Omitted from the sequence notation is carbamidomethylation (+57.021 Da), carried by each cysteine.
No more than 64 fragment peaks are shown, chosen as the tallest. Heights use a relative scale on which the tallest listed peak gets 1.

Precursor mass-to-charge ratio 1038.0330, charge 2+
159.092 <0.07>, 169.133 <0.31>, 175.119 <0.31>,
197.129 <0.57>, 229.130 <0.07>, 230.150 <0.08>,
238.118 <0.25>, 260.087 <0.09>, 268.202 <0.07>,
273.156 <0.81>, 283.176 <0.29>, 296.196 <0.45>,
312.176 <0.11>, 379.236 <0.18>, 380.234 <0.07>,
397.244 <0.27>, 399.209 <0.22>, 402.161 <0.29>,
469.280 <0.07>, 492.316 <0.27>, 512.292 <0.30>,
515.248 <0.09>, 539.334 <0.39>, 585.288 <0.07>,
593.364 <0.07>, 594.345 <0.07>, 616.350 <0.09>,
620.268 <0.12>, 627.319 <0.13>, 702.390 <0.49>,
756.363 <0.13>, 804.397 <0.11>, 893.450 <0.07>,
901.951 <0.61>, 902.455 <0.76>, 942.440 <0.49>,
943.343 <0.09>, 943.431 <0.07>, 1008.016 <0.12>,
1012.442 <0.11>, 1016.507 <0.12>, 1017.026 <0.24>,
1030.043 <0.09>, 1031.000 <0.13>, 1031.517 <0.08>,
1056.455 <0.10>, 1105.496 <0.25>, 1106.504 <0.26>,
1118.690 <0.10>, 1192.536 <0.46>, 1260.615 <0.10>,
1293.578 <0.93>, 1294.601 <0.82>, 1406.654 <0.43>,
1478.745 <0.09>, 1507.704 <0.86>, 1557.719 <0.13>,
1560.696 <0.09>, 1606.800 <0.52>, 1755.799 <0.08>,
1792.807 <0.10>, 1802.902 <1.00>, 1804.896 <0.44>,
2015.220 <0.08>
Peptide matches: {"(carb)-TKPVVTLTSYWEDISHR": 0.99}
Chemical formula: C93H143N25O29
Error: +1.5 ppm
Cleavages seen: 14 of 16
Explained peaks: 1802.902 y15, 1293.578 y10, 1507.704 y12, 273.156 b2, 902.455 y15++ M+1, 901.951 y15++, 197.129 int PV, 1606.800 y13, 942.440 y7, 1192.536 y9, 296.196 int PVV, 1406.654 y11, 169.133 int PV-CO, 175.119 y1, 512.292 y4, 397.244 int PVVT, 1106.504 y8 M+1, 1105.496 y8, 399.209 y3, 627.319 y5, 756.363 y6, 312.176 y2, 159.092 imm W, 893.450 y15-NH3++, 469.280 b4

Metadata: Sample from Homo sapiens. Fragmentation was carried out by HCD.